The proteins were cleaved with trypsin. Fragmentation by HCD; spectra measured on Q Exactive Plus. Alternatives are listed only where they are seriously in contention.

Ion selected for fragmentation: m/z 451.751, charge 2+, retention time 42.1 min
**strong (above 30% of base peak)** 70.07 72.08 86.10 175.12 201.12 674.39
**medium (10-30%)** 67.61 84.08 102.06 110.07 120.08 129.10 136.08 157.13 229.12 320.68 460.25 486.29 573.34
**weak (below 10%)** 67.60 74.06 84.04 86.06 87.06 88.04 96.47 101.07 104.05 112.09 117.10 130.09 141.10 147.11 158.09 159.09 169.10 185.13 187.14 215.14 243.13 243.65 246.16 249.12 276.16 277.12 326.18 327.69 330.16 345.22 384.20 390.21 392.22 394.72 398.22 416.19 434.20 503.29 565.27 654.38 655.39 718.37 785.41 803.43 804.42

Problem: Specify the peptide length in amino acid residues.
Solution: Its length is 8 residues.

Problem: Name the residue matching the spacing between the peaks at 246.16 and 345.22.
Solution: For a gap of 99.06, the match is valine (V), with residue mass 99.07.

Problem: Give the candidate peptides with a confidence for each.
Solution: VETIDVAR [0.99]

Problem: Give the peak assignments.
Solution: y(1) 175.12, y(2) 246.16, y(3) 345.22, y(4) 460.25, y(5) 573.34, y(6) 674.39, y(7) 803.43, b(2) 229.12, b(3) 330.16, y(1)-NH3 158.09, y(7)-H2O 785.41, a(2) 201.12, internal TI-CO 187.14, internal TI 215.14, immonium V 72.08, immonium T 74.06, immonium E-H2O 84.04, immonium L/I 86.10, immonium D 88.04, immonium E 102.06, immonium R-NH3 112.09